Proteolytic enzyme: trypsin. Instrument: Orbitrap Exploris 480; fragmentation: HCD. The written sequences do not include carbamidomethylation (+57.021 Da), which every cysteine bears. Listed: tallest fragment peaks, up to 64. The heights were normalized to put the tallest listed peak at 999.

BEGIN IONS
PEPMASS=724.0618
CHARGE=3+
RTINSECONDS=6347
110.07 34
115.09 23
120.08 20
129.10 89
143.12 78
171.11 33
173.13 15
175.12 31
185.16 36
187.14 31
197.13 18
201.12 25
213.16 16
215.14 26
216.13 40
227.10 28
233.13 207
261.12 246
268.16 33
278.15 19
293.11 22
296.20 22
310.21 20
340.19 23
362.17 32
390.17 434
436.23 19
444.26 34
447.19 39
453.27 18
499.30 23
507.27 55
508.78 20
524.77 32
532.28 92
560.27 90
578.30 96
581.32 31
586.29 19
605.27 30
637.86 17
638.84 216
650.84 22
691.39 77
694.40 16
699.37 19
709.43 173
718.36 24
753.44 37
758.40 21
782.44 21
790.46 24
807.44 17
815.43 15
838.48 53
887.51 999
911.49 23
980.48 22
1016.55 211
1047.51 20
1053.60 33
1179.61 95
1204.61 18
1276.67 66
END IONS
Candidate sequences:
* VTIVQNPLTSLEDDVAATKR: 0.90
Chemical formula: C93H160N26O33; Theoretical neutral mass: 2169.1641 Da; Mass error: -0.2 ppm; Intensity explained: 4%; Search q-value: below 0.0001; Observed mass: 2169.164 Da; Residues whose order the peaks leave open: V1-T2, I3-Q5, P7-T9, L11-K19
Assignments: [(1053.60, "b10+"), (175.12, "y1+"), (201.12, "b2+"), (296.20, "b3-H2O+"), (758.40, "y14++"), (1204.61, "y11+"), (815.43, "y15++"), (173.13, "a2+")]
Probable co-eluting peptide: GLPYEPVLAANFR, charge 2, m/z 723.89; its peaks: b2+ 171.11, b3+ 268.16, y3+ 436.23, y4+ 507.27, b5+ 560.27, y5+ 578.30, y6+ 691.39, y7+ 790.46, y8+ 887.51, y9+ 1016.55, y10+ 1179.61, y11+ 1276.67